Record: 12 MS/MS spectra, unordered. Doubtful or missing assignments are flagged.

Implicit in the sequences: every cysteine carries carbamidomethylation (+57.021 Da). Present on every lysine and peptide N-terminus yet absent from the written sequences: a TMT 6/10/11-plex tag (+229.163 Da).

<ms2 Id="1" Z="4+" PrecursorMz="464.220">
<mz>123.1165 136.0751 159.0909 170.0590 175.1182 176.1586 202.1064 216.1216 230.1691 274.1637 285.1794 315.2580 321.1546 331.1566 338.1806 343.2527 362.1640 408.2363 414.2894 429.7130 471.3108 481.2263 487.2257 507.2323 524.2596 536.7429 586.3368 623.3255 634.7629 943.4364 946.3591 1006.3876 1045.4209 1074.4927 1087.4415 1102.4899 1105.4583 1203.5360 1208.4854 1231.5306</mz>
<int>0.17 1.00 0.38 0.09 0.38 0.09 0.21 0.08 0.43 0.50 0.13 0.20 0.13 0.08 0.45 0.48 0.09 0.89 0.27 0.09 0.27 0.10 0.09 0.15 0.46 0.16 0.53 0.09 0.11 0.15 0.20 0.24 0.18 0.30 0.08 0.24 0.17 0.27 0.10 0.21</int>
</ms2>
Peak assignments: 175.12 is y1 +R; 338.18 is y2 +Y; 524.26 is y3 +W; 623.33 is y4 +V; 1006.39 is y7 +SEE[+37.9469]; 1105.46 is y8 +V; 634.76 is y9 2+ +Y; 343.25 is b1 +I; 414.29 is b2 +A; 471.31 is b3 +G; 586.34 is b4 +D; 1231.53 is b9; 321.15 is y2-NH3; 507.23 is y3-NH3; 1087.44 is y8-H2O; 315.26 is a1; 1203.54 is a9; 136.08 is imm Y; 159.09 is imm W; 230.17 is cleaved tag
Top candidate: IAGDYVSEEVWYR with a calcium ion in place of two protons (+37.947 Da) (unlocalised)
Probability: 0.90
Runners-up: none
Organism: Nematostella vectensis

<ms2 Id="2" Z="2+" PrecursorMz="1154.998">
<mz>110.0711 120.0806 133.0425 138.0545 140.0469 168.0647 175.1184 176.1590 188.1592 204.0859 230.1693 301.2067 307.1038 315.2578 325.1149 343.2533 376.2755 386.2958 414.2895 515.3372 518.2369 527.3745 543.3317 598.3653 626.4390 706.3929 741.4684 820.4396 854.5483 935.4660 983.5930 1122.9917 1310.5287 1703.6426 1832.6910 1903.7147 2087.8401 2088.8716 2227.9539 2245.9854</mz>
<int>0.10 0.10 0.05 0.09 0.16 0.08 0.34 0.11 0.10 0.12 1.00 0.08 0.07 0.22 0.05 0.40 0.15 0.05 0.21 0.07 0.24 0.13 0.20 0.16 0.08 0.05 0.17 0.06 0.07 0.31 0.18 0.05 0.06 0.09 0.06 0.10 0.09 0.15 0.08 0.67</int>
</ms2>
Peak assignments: 175.12 is y1 +R; 343.25 is b1 +I; 414.29 is b2 +A; 543.33 is b3 +E; 706.39 is b4 +Y; 820.44 is b5 +N; 935.47 is b6 +D; 1310.53 is y10-CH4SO; 315.26 is a1; 386.30 is a2; 515.34 is a3; 1122.99 is precursor-CH4SO 2+; 133.04 is imm C(cam); 230.17 is cleaved tag
Top candidate: IAEYNDIM[+15.9949]SWCDMMER
Probability: 0.30
Runners-up: IAEYNDIMSWCDM[+15.9949]MER [0.25]; IAEYNDIMSWCDMM[+15.9949]ER [0.25]; IAEYNDIMSW[+15.9949]CDMMER [0.10]
The doubt is over which residue is modified.
Organism: Nematostella vectensis

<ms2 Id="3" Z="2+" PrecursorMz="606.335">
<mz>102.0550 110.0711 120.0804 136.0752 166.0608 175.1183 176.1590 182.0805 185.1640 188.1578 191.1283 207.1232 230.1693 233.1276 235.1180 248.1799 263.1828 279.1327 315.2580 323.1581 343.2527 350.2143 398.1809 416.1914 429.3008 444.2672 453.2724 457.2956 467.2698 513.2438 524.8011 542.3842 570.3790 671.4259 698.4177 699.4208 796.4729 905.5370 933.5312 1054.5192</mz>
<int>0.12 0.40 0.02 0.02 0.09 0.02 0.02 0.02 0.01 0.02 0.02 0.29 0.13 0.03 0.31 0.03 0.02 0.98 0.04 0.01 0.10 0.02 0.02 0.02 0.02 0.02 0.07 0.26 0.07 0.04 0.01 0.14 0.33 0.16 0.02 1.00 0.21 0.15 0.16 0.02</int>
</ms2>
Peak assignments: 182.08 is y1 +Y; 279.13 is y2 +P; 416.19 is y3 +H; 513.24 is y4 +P; 343.25 is b1 +L; 457.30 is b2 +N; 570.38 is b3 +L; 699.42 is b4 +E; 796.47 is b5 +P; 933.53 is b6 +H; 467.27 is b6 2+; 398.18 is y3-H2O; 315.26 is a1; 429.30 is a2; 542.38 is a3; 671.43 is a4; 905.54 is a6; 207.12 is internal-PH-CO; 235.12 is internal-PH; 102.06 is imm E; 110.07 is imm H; 136.08 is imm Y; 230.17 is cleaved tag
Top candidate: LNLEPHPY
Probability: 0.99
Runners-up: none
PTMs: only the fixed ones | Formula: C54[13C]4H87N12[15N]O15 | Theoretical neutral mass: 1210.6549 Da | Intensity explained: 92% | Organism: Nematostella vectensis

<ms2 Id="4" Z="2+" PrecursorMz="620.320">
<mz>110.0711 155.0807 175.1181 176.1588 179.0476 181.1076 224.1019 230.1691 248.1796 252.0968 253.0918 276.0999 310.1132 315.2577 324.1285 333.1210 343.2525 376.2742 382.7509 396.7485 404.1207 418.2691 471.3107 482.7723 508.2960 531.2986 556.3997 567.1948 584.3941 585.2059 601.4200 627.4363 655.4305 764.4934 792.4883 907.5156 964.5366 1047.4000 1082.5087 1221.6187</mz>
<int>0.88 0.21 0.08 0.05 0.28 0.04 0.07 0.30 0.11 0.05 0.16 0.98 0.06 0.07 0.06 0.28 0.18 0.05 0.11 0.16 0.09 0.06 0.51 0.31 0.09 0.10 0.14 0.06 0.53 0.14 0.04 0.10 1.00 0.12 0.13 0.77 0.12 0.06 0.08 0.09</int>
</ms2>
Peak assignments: 179.05 is y1 +C; 276.10 is y2 +P; 333.12 is y3 +G; 585.21 is y5 +HD; 343.25 is b1 +L; 471.31 is b2 +Q; 584.39 is b3 +L; 655.43 is b4 +A; 792.49 is b5 +H; 396.75 is b5 2+; 907.52 is b6 +D; 964.54 is b7 +G; 482.77 is b7 2+; 531.30 is b8 2+ +P; 567.19 is y5-H2O; 315.26 is a1; 556.40 is a3; 627.44 is a4; 764.49 is a5; 155.08 is internal-GP; 253.09 is internal-HD; 310.11 is internal-HDG; 324.13 is internal-AHD; 110.07 is imm H; 230.17 is cleaved tag
Top candidate: LQLAHDGPC
Probability: 0.99
Runners-up: none
PTMs: only the fixed ones | Formula: C50[13C]4H87N14[15N]O16S | Theoretical neutral mass: 1238.6280 Da | Intensity explained: 88% | Organism: Nematostella vectensis

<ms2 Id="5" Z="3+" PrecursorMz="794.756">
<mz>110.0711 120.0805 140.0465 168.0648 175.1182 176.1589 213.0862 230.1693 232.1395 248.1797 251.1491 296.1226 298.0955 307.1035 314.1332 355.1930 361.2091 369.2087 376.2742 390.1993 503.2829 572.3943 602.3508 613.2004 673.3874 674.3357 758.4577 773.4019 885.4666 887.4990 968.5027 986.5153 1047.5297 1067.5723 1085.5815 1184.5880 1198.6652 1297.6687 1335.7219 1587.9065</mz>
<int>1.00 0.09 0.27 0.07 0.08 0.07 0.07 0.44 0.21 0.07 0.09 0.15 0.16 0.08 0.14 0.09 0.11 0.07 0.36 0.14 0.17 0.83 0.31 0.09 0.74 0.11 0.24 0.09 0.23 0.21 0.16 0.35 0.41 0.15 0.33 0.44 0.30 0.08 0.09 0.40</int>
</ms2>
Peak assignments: 376.27 is y1 +K; 572.39 is y3 +PV; 758.46 is y5 +GE; 887.50 is y6 +E; 1047.53 is y7 +C; 1184.59 is y8 +H; 1297.67 is y9 +I; 390.20 is b1 +C; 503.28 is b2 +I; 602.35 is b3 +V; 673.39 is b4 +A; 885.47 is b6 +PD; 986.52 is b7 +T; 1085.58 is b8 +V; 1198.67 is b9 +I; 1335.72 is b10 +H; 968.50 is b7-H2O; 1067.57 is b8-H2O; 213.09 is internal-PD; 251.15 is internal-IH; 296.12 is internal-PDT-H2O; 298.10 is internal-HC; 314.13 is internal-PDT; 110.07 is imm H; 230.17 is cleaved tag
Top candidate: CIVAPDTVIHCEGEPVK
Probability: 0.99
Runners-up: none
PTMs: only the fixed ones | Formula: C98[13C]8H174N24[15N]2O31S2 | Theoretical neutral mass: 2381.2489 Da | Intensity explained: 80% | Organism: Nematostella vectensis

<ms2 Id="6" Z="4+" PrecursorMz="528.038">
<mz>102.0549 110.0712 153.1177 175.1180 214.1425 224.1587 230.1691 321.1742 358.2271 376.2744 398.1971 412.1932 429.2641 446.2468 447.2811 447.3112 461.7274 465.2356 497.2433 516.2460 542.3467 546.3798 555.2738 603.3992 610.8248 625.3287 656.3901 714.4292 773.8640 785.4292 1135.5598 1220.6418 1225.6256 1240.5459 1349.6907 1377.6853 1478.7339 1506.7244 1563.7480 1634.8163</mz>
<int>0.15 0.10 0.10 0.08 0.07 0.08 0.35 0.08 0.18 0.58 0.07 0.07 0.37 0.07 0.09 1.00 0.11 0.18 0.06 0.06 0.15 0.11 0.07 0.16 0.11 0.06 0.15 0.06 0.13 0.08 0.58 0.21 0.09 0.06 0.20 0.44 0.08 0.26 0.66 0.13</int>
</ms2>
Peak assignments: none made
Top candidate: no reliable match

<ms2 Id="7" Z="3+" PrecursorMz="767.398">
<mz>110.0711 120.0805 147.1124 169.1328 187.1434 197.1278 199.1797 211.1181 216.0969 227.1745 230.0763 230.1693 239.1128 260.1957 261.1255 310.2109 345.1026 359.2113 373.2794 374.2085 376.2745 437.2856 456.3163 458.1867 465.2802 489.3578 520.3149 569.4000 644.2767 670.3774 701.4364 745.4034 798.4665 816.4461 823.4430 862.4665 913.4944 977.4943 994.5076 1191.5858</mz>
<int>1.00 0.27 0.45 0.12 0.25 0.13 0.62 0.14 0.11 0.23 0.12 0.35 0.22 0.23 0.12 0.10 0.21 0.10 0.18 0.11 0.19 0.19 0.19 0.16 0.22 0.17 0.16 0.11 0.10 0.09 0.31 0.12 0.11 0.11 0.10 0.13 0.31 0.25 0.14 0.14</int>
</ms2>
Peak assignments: 376.27 is y1 +K; 489.36 is y2 +L; 701.44 is y4 +PD; 745.40 is b4; 816.45 is b5 +A; 913.49 is b6 +P; 110.07 is imm H; 120.08 is imm F; 230.17 is cleaved tag
Top candidate: VTWEAPDFDGHDPDLK
Probability: 0.65
Runners-up: none

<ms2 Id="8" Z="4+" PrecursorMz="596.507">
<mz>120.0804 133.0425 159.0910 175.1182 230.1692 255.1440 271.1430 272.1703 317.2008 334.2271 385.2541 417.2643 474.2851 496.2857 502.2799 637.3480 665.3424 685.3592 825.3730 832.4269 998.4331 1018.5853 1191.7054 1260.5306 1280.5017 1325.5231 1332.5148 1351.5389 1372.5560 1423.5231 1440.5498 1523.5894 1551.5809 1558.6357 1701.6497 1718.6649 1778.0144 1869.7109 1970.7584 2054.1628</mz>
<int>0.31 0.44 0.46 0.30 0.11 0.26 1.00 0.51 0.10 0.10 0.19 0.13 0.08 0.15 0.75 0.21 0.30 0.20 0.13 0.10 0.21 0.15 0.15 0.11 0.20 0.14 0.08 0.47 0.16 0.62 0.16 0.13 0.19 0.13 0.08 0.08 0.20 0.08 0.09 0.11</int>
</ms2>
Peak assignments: 175.12 is y1 +R; 272.17 is y2 +P; 385.25 is y3 +I; 685.36 is y6 +GNE; 832.43 is y7 +F; 1372.56 is y11; 1558.64 is y12 +W; 1718.66 is y13 +C; 317.20 is b1 +S; 502.28 is b3 +QG; 665.34 is b4 +Y; 825.37 is b5 +C; 1423.52 is b9; 1551.58 is b10 +Q; 1869.71 is b13 +FGN; 255.14 is y2-NH3; 496.29 is y4-H2O; 1701.65 is y13-NH3; 417.26 is a2; 474.29 is a3; 637.35 is a4; 1523.59 is a10; 120.08 is imm F; 133.04 is imm C(cam); 159.09 is imm W; 230.17 is cleaved tag
Top candidate: SQGYCWCVDQFGNEIPR plus a calcium ion in place of two protons (+37.947 Da), site not determined
Probability: 0.90
Runners-up: none
Organism: Nematostella vectensis

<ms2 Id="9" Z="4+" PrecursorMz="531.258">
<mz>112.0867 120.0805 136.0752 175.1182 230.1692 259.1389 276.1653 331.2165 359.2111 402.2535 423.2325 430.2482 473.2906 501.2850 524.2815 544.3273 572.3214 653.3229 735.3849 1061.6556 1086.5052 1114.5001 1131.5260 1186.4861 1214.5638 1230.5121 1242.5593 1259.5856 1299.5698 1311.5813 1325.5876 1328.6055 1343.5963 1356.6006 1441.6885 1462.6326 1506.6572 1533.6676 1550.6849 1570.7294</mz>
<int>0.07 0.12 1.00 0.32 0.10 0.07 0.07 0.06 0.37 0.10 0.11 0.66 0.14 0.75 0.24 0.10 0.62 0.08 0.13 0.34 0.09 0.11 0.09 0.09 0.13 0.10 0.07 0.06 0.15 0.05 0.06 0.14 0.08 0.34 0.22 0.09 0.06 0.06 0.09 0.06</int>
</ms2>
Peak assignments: none made
Top candidate: unassigned

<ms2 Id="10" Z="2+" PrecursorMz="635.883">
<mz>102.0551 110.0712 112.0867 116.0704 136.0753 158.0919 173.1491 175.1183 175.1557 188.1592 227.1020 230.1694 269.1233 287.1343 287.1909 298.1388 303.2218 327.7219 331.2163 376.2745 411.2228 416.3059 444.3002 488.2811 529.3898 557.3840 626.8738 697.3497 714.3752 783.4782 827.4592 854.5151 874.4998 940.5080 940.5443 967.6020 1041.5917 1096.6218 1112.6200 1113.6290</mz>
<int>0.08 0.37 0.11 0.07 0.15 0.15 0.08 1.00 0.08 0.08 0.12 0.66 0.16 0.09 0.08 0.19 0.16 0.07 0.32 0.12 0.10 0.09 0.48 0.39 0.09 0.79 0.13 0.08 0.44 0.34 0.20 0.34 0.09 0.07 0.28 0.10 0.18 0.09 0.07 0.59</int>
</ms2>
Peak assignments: 175.12 is y1 +R; 488.28 is y4 +ALE; 714.38 is y6 +PE; 827.46 is y7 +L; 940.54 is y8 +L; 331.22 is b1 +T; 444.30 is b2 +L; 557.38 is b3 +L; 783.48 is b5 +PE; 854.52 is b6 +A; 967.60 is b7 +L; 158.09 is y1-NH3; 287.13 is y2-NH3; 697.35 is y6-NH3; 303.22 is a1; 416.31 is a2; 529.39 is a3; 626.87 is precursor-H2O 2+; 227.10 is internal-PE; 298.14 is internal-PEA; 411.22 is internal-LPEA; 102.06 is imm E; 112.09 is imm R-NH3; 230.17 is cleaved tag
Top candidate: TLLPEALER
Probability: 0.99
Runners-up: none
PTMs: only the fixed ones | Formula: C54[13C]4H100N13[15N]O17 | Theoretical neutral mass: 1269.7495 Da | Intensity explained: 74% | Organism: Nematostella vectensis

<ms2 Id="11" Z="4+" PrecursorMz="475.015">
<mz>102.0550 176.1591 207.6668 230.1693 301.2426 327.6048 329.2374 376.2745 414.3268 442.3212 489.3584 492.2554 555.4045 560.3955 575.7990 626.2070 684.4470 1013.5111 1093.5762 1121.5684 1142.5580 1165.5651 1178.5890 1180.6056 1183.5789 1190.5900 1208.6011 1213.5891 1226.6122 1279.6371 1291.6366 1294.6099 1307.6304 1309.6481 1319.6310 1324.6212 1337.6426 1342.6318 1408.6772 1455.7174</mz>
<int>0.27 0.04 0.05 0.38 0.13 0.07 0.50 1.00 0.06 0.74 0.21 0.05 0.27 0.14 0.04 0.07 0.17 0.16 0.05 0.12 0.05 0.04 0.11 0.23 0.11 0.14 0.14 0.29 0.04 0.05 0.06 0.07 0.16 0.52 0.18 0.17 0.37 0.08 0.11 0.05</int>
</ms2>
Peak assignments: 376.27 is y1 +K; 489.36 is y2 +I; 560.40 is y3 +A; 1142.56 is y8; 1213.59 is y9 +A; 1342.63 is y10 +E; 1455.72 is y11 +L; 329.24 is b1 +V; 442.32 is b2 +I; 555.40 is b3 +L; 684.45 is b4 +E; 1121.57 is b8; 1208.60 is b9 +S; 1337.64 is b10 +E; 1408.68 is b11 +A; 1324.62 is y10-H2O; 1190.59 is b9-H2O; 1319.63 is b10-H2O; 301.24 is a1; 414.33 is a2; 1093.58 is a8; 1180.61 is a9; 1309.65 is a10; 102.06 is imm E; 230.17 is cleaved tag
Top candidate: VILEAEAQSEAIK with a calcium ion in place of two protons (+37.947 Da); the site is not settled
Probability: 0.90
Runners-up: none
Organism: Nematostella vectensis

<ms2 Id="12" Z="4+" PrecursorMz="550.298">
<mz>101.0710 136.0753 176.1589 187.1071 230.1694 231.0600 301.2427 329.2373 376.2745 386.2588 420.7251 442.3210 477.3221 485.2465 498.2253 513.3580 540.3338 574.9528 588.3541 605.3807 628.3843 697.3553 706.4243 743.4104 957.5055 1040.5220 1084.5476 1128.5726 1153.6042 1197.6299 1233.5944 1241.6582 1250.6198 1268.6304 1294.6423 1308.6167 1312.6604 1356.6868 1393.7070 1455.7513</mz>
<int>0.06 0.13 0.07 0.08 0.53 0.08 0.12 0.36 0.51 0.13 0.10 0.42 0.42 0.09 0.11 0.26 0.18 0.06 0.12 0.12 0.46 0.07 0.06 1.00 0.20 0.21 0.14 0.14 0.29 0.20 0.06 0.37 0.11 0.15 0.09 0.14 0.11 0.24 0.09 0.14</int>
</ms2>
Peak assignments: 376.27 is y1 +K; 477.32 is y2 +T; 605.38 is y3 +Q; 706.42 is y4 +T; 1128.57 is y8; 1241.66 is y9 +L; 1356.69 is y10 +D; 1455.75 is y11 +V; 329.24 is b1 +V; 442.32 is b2 +L; 513.36 is b3 +A; 628.38 is b4 +D; 743.41 is b5 +D; 957.51 is b7 +VD; 1308.62 is b10 +LAE[+37.9559]; 588.35 is y3-NH3; 1040.52 is y7-NH3; 301.24 is a1; 231.06 is internal-DD; 101.07 is imm Q; 230.17 is cleaved tag
Top candidate: VLADDVDLAELATQTK and a potassium ion in place of a proton (+37.956 Da), position not fixed by the fragments
Probability: 0.90
Runners-up: none
Organism: Nematostella vectensis

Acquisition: This one is from Nematostella vectensis. The peptides come from proteins digested with trypsin. Recorded on Q Exactive.